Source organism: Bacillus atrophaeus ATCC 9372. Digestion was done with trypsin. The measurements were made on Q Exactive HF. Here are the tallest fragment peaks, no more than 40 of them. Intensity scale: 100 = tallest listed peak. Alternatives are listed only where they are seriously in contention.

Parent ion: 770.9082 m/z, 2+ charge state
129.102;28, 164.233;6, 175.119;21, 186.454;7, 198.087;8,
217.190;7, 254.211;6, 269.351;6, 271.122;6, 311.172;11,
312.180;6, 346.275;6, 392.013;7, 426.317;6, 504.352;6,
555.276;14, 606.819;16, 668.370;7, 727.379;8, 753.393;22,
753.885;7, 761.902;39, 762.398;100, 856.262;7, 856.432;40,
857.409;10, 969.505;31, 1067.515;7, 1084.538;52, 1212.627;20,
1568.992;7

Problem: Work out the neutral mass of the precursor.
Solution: Applying (m/z − 1.00728) × 2 yields 1539.802 Da.

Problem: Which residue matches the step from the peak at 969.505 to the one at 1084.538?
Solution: Between the peaks lies a gap of 115.033, matching aspartate (D), for which the residue mass is 115.027.

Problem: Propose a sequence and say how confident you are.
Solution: QSIKDISSEQLHR
Certainty: 99%

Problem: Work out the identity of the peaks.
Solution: 175.119 is y1, 312.180 is y2, 856.432 is y7, 969.505 is y8, 1084.538 is y9, 1212.627 is y10, 606.819 is y10^2, 1067.515 is y9-NH3, 198.087 is b2-H2O, 311.172 is b3-H2O, 555.276 is b5-NH3, 668.370 is b6-NH3, 761.902 is prec-H2O^2, 762.398 is prec-NH3^2